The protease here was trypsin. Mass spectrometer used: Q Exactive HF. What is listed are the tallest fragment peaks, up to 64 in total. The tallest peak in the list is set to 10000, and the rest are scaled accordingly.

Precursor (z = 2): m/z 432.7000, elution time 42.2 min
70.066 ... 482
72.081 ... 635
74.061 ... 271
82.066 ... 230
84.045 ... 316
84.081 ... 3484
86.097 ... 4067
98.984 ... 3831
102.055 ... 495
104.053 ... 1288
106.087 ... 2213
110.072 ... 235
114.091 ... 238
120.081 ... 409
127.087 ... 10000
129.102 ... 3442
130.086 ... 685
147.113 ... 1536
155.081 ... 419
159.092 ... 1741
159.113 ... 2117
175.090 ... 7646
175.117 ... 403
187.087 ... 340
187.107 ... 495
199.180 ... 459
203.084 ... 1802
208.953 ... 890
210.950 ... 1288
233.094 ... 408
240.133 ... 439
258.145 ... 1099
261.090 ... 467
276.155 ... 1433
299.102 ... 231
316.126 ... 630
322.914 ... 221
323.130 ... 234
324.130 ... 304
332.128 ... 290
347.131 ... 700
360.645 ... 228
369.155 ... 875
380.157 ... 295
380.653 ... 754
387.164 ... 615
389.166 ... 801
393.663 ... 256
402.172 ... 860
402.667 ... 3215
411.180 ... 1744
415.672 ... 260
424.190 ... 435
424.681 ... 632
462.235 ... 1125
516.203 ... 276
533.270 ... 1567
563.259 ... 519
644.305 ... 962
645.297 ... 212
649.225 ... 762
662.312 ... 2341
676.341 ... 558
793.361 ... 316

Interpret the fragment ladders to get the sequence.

The precursor appears at m/z 432.7000 with charge 2+; its neutral mass is 863.385 Da.

y ladder as read from the C-terminus, with water plus a proton (19.018) as the base:
y1 147.113: +128.095 = K
y2 276.155: +129.042 = E
y3 462.235: +186.080 = W
y4 533.270: +71.035 = A
y5 662.312: +129.042 = E
y6 793.361: +131.049 = M
From: last y ion; to: whole peptide (MH+); difference: 71.03 = A

Series: b; read from: N-terminus; start: a proton (1.007):
b2 203.084: +202.077 = a gap that could be A + M, or D + S, or T + T
b3 332.128: +129.044 = E

The spectrum is assigned to AMEAWEK, calculated mass 863.385 Da.

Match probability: 0.99
Assigned peaks: Imm-E-H2O (84.045), Imm-K-NH3 (84.081), Imm-E (102.055), Imm-M (104.053), y(1)-H2O (129.102), y(1)-NH3 (130.086), y(1) (147.113), Imm-W (159.092), a(2) (175.090), b(2) (203.084), y(2)-H2O (258.145), y(2) (276.155), b(3) (332.128), int. EAW-H2O (369.155), int. EAW (387.164), precursor-NH3^2 (424.190), y(3) (462.235), y(4) (533.270), y(5)-H2O (644.305), y(5) (662.312), y(6) (793.361)